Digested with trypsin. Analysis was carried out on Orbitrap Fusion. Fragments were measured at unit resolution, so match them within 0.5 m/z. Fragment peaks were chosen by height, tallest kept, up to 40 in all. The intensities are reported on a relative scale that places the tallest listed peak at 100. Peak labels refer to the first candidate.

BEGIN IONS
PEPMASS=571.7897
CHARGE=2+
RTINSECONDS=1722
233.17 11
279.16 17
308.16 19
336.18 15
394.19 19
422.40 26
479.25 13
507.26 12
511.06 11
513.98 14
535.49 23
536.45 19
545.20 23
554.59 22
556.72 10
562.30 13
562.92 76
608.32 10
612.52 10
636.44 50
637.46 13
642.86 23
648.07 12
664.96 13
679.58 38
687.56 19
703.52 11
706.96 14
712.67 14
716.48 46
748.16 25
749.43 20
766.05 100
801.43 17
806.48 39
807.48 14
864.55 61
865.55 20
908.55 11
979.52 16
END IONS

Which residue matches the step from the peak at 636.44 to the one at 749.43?
The interval measures 112.99 and matches leucine or isoleucine (L/I), residue mass 113.08.

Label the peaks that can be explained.
422.40 (y4), 535.49 (y5 +I), 636.44 (y6 +T), 749.43 (y7 +L), 864.55 (y8 +D), 979.52 (y9 +D), 279.16 (b2 +YD), 394.19 (b3 +D), 507.26 (b4 +L), 608.32 (b5 +T), 479.25 (a4), 562.92 (parent-H2O^2+), 637.46 (y6 M+1), 865.55 (y8 M+1)

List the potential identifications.
  YDDLTIGFAK, secure